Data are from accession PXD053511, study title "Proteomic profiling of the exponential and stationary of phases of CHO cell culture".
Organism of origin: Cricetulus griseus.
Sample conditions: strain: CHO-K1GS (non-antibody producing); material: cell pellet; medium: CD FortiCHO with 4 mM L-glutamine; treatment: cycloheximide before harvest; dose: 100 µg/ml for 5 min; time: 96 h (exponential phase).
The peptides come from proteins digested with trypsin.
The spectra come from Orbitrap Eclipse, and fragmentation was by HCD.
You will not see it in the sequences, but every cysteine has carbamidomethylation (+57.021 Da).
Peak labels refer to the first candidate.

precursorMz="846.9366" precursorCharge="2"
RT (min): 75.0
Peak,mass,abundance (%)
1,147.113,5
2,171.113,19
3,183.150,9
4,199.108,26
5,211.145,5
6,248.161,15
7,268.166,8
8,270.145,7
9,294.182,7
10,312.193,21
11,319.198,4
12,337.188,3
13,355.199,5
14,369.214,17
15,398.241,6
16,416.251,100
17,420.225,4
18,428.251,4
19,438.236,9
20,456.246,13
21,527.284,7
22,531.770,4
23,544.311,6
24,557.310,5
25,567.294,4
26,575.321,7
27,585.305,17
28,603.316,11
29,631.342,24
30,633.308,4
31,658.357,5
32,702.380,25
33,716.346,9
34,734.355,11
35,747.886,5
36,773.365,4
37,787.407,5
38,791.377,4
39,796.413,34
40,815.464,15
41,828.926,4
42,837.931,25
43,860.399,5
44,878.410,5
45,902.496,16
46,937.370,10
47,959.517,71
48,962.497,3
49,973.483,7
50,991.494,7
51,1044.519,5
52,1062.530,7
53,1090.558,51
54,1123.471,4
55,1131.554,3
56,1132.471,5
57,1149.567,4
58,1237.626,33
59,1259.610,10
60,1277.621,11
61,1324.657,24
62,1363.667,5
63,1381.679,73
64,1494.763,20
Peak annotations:
ion	m/z
y1 +K	147.113
y2 +T	248.161
y3 +A	319.198
y4 +P	416.251
y5 +Q	544.311
y6 +S	631.342
y7 +A	702.380
y8 +L	815.464
y9 +S	902.496
y10 +G	959.517
y11 +M	1090.558
y12 +F	1237.626
y13 +S	1324.657
y14 +G	1381.679
y15 +I	1494.763
y15(2+)	747.886
y16(2+) +P	796.413
b2 +TP	199.108
b3 +I	312.193
b4 +G	369.214
b5 +S	456.246
b6 +F	603.316
b7 +M	734.355
b8 +G	791.377
b9 +S	878.410
b10 +L	991.494
b11 +A	1062.530
b12 +S	1149.567
b13 +Q	1277.621
y4-H2O	398.241
y5-NH3	527.284
y14-H2O	1363.667
y16-H2O(2+)	787.407
b3-H2O	294.182
b5-H2O	438.236
b6-H2O	585.305
b7-H2O	716.346
b8-H2O	773.365
b9-H2O	860.399
b10-H2O	973.483
b11-H2O	1044.519
b12-H2O	1131.554
b13-H2O	1259.610
a2	171.113
a5	428.251
a6	575.321
precursor-H2O(2+)	837.931
PI-CO internal	183.150
PI internal	211.145
PIG internal	268.166
PAT internal	270.145
PIGS internal	355.199
PIGSFM internal	633.308
Assignment: TPIGSFMGSLASQPATK
Reliability: secure
Elemental formula: C74H121N19O24S
Monoisotopic mass: 1691.8553 Da
Precursor error: +2.0 ppm
Explained intensity: 94%
Cleavages seen: 16 of 16
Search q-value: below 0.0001
Observed mass: 1691.859 Da
Residues whose order the peaks leave open: none